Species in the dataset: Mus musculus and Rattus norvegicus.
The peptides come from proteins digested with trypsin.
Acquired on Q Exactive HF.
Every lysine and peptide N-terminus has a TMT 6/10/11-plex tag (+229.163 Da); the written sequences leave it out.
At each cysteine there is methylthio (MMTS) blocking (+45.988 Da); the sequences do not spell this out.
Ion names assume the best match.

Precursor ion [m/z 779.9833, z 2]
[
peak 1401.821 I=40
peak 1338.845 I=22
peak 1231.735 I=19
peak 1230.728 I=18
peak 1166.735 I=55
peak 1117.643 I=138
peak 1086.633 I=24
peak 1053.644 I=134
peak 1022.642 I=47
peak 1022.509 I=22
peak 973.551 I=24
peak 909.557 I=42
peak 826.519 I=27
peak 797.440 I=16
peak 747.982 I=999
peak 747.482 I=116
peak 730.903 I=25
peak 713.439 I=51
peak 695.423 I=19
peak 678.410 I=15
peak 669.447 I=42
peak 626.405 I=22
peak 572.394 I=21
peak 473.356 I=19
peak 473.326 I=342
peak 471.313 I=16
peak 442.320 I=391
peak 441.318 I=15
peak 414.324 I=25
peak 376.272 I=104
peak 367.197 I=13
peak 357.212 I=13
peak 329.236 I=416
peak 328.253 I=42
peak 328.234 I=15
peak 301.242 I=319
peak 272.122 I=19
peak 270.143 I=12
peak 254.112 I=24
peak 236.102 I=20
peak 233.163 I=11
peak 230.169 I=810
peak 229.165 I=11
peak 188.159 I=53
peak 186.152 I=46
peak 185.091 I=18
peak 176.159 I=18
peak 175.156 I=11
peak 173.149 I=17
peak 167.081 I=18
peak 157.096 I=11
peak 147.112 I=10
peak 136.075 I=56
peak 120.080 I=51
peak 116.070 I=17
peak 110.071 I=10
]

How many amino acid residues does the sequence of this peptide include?
Residues: 10.

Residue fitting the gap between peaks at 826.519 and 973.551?
The separation is 147.032, consistent with methionine (M) with oxidation at residue mass 147.035.

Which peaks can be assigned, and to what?
376.272 [y1+], 473.326 [y2+], 1117.643 [y8+], 1230.728 [y9+], 329.236 [b1+], 442.320 [b2+], 626.405 [b4+], 713.439 [b5+], 826.519 [b6+], 973.551 [b7+], 1086.633 [b8+], 669.447 [y4-CH4SO+], 1053.644 [y8-CH4SO+], 1166.735 [y9-CH4SO+], 695.423 [b5-H2O+], 909.557 [b7-CH4SO+], 1022.642 [b8-CH4SO+], 301.242 [a1+], 414.324 [a2+], 747.982 [parent-CH4SO++], 254.112 [internal PSS-H2O], 272.122 [internal PSS], 230.169 [whole tag], 1231.735 [y9+ iso1]

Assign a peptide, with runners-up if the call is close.
VLPSSLM(ox)LPK 0.99

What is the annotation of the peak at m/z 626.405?
The peak at m/z 626.405 belongs to b4+, i.e. the first 4 residues (VLPS), charge 1+.

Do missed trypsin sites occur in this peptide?
None.

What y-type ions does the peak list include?
y1, y2, y8 and y9.

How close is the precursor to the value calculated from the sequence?
The error is -3.2 ppm relative to the theoretical m/z of 779.9858.